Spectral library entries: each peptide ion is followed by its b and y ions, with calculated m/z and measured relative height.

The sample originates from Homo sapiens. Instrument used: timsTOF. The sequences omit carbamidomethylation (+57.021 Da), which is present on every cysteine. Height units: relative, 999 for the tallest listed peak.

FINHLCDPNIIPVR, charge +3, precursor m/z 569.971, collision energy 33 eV
274.187	501	y2
371.240	290	y3
375.203	184	b3
393.192	310	b6^2+
450.705	338	b7^2+
484.324	999	y4
512.262	116	b4
597.408	181	y5
625.346	467	b5
711.451	164	y6
785.376	222	b6
808.504	320	y7
900.403	174	b7
923.531	170	y8
1111.499	160	b9

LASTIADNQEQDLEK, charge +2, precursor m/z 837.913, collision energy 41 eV
276.155	559	y2
373.208	759	b4
389.239	312	y3
486.292	456	b5
504.266	999	y4
632.325	583	y5
672.356	288	b7
761.368	288	y6
786.399	543	b8
889.426	168	y7
914.458	264	b9
1003.469	312	y8
1118.496	591	y9
1189.533	240	y10
1302.617	431	y11

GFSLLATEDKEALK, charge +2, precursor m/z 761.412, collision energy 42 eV
205.097	210	b2
260.197	123	y2
292.129	728	b3
331.234	123	y3
405.213	364	b4
460.277	156	y4
518.297	160	b5
588.372	294	y5
589.334	102	b6
690.382	165	b7
703.398	460	y6
819.425	108	b8
832.441	458	y7
933.489	635	y8
934.452	54	b9
1004.526	999	y9
1062.547	17	b10
1117.610	514	y10
1230.694	19	y11
1262.626	60	b12
1317.726	152	y12
1375.710	67	b13

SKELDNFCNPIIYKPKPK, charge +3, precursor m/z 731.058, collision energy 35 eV
216.134	303	b2
244.166	377	y2
380.739	601	y6^2+
437.281	350	y7^2+
542.350	999	y9^2+
573.288	251	b5
603.266	162	b10^2+
659.808	690	b11^2+
760.472	659	y6
834.399	345	b7
873.556	309	y7
923.998	371	y15^2+
986.640	272	y8
994.430	47	b8
1083.693	99	y9
1108.473	47	b9

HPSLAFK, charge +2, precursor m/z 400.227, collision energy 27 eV
294.181	999	y2
322.151	444	b3
365.218	301	y3
435.235	470	b4
478.302	476	y4
506.272	322	b5
565.334	338	y5
653.341	137	b6
662.387	259	y6

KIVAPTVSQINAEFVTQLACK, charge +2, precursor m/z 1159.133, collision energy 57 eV
307.143	872	y2
378.181	536	y3
412.292	500	b4
491.265	481	y4
610.392	654	b6
619.323	363	y5
709.461	608	b7
720.371	599	y6
796.493	999	b8
924.551	436	b9
966.508	182	y8
1095.550	182	y9
1222.715	463	b12
1280.630	608	y11

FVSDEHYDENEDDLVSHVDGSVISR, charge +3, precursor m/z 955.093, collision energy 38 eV
528.775	643	y10^2+
578.309	704	y11^2+
618.357	669	y6
733.384	374	y7
749.878	660	y14^2+
798.292	730	b13^2+
832.452	999	y8
878.368	478	b7
969.511	530	y9
993.456	209	y18^2+
1065.948	408	b18^2+
1265.552	817	y22^2+

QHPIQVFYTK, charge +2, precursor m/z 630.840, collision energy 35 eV
248.160	999	y2
411.224	674	y3
558.292	877	y4
604.320	593	b5
657.361	609	y5
703.389	479	b6
785.419	536	y6
850.457	252	b7
898.503	560	y7
995.556	763	y8

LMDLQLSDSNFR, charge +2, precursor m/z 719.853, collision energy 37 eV
360.159	999	b3
436.230	388	y3
473.243	540	b4
523.262	442	y4
601.301	437	b5
638.289	655	y5
714.385	273	b6
725.321	792	y6
801.417	273	b7
838.405	600	y7
966.464	535	y8
1079.548	142	y9
1194.575	136	y10
1325.615	115	y11

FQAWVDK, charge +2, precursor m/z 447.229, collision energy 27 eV
262.140	915	y2
276.134	620	b2
347.171	259	b3
361.208	668	y3
533.251	541	b4
547.287	722	y4
618.325	999	y5
746.383	259	y6

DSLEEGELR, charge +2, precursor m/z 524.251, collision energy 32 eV
288.203	370	y2
474.267	549	y4
603.310	356	y5
732.352	999	y6
845.436	277	y7

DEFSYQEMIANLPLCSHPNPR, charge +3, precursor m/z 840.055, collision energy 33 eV
245.077	942	b2
392.145	72	b3
479.177	758	b4
483.267	177	y4
539.267	524	y9^2+
595.809	660	y10^2+
652.830	749	y11^2+
688.349	548	y12^2+
744.891	580	y13^2+
810.411	999	y14^2+
867.389	193	y7
874.932	854	y15^2+
899.342	387	b7
938.961	588	y16^2+
980.473	475	y8
1020.493	701	y17^2+
1030.382	419	b8
1064.009	660	y18^2+
1137.543	749	y19^2+
1190.610	524	y10
1304.653	330	y11
1328.546	322	b11

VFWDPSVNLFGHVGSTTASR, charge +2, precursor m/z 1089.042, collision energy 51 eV
262.151	985	y2
333.188	760	y3
434.236	127	y4
645.303	872	b5
679.337	633	y7
778.405	676	y8
915.464	267	y9
1232.638	999	y12